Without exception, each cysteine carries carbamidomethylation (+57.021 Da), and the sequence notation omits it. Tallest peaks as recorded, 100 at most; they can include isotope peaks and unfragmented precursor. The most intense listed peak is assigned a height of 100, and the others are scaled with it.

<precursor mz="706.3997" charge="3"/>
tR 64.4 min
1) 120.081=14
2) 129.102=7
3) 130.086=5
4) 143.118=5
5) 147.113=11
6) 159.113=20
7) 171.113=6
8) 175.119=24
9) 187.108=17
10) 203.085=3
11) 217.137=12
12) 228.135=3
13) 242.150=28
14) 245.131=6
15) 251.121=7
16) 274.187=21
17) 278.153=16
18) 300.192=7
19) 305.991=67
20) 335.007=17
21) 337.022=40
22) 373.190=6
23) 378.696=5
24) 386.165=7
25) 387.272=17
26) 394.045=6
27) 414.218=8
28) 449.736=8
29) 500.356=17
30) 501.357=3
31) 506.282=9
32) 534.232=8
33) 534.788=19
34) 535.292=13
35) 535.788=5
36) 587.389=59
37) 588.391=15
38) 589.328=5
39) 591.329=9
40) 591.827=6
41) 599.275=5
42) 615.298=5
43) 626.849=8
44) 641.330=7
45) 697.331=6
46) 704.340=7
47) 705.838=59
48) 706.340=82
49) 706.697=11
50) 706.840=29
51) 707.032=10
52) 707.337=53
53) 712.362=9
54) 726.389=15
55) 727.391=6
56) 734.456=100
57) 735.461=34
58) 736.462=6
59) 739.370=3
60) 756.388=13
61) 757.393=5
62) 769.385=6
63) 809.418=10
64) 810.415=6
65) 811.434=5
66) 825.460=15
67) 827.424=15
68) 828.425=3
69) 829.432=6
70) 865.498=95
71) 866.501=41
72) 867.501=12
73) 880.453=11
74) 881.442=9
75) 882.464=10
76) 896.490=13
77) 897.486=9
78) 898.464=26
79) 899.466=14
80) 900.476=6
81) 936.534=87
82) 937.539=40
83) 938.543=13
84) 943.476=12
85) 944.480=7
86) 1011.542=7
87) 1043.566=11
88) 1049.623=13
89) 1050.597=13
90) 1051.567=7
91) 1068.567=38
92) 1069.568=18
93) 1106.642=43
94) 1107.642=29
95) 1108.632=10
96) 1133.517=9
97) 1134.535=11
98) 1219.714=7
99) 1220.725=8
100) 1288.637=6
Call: SVIQEQAAALGLAMFSLLVR 0.99
PTMs: none
Molecular formula: C95H161N25O27S
Mass error: +2.7 ppm
Intensity explained: 56%
Bond coverage: 15 of 19
Protein's organism: Homo sapiens
Measured neutral mass: 2116.177 Da
Fragment annotation: 120.081 [imm F], 143.118 [LG-CO internal], 159.113 [a(2)], 171.113 [LG internal], 175.119 [y(1)], 187.108 [b(2)], 203.085 [AM internal], 242.150 [IQ internal], 274.187 [y(2)], 300.192 [b(3)], 386.165 [QEQ internal], 387.272 [y(3)], 500.356 [y(4)], 501.357 [y(4) isotope], 587.389 [y(5)], 588.391 [y(5) isotope], 734.456 [y(6)], 735.461 [y(6) isotope], 736.462 [y(6) 2nd isotope], 756.388 [b(7)], 757.393 [b(7) isotope], 809.418 [b(8)-H2O], 810.415 [b(8)-H2O isotope], 827.424 [b(8)], 828.425 [b(8) isotope], 865.498 [y(7)], 866.501 [y(7) isotope], 867.501 [y(7) 2nd isotope], 880.453 [b(9)-H2O], 881.442 [b(9)-NH3], 898.464 [b(9)], 899.466 [b(9) isotope], 900.476 [b(9) 2nd isotope], 936.534 [y(8)], 937.539 [y(8) isotope], 938.543 [y(8) 2nd isotope], 1011.542 [b(10)], 1049.623 [y(9)], 1068.567 [b(11)], 1069.568 [b(11) isotope], 1106.642 [y(10)], 1107.642 [y(10) isotope], 1219.714 [y(11)], 1220.725 [y(11) isotope]
Probable second peptide in the scan: MLQLMTINMFAVHNSQLK [z=3] - 147.113 [y(1)], 245.131 [b(2)], 373.190 [b(3)], 589.328 [y(5)], 726.389 [y(6)], 825.460 [y(7)], 896.490 [y(8)], 1043.566 [y(9)]

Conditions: Origin (species): Homo sapiens. The protein sample was treated with trypsin for digestion. The experiment used HCD for fragmentation.